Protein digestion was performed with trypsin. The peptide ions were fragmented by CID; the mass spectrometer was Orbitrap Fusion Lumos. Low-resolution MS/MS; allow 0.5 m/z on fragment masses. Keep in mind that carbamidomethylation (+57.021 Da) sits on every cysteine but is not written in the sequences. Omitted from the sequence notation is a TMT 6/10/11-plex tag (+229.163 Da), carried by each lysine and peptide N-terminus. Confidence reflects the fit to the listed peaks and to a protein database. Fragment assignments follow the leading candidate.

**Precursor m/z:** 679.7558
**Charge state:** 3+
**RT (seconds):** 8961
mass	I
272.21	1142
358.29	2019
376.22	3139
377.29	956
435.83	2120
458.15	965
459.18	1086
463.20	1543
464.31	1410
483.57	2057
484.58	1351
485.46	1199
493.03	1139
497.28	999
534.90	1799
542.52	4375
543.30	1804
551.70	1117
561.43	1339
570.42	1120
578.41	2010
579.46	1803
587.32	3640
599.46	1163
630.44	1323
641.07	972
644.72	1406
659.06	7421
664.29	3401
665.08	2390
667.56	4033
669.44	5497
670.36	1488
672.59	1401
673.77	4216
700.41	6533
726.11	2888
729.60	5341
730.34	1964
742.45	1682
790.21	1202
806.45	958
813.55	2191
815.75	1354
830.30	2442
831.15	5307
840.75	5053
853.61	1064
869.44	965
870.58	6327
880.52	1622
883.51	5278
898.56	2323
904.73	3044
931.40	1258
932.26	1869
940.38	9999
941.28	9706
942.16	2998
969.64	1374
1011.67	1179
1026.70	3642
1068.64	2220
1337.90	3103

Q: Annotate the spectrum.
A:
ion	m/z
y2 +PR	272.21
y4 +LK	742.45
y5 +A	813.55
y6 +G	870.58
y6++	435.83
y7 +V	969.64
y8 +G	1026.70
y11 +PTL	1337.90
y11++	669.44
y12++ +L	726.11
y13++ +Q	790.21
y14++ +T	840.75
b1 +Q	358.29
b2 +T	459.18
b3 +Q	587.32
b4 +L	700.41
b6 +PT	898.56
b7 +L	1011.67
b8 +G	1068.64
b8++	534.90
b13++	883.51
b14++ +P	932.26
b6-H2O	880.52
b7-H2O++	497.28
y9++ or b3-NH3	570.42
precursor-H2O+++	673.77

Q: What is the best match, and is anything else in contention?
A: QTQLPTLGVGALKPR (99%)

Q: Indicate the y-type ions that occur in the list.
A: y2, y4, y5, y6, y7, y8, y11, y12, y13 and y14.

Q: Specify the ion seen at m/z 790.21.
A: The annotation at m/z 790.21 is y13++, which stands for the last 13 residues (QLPTLGVGALKPR), charge 2+.

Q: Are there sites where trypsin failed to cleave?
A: None were missed.

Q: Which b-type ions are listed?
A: b1, b2, b3, b4, b6, b7, b8, b13 and b14.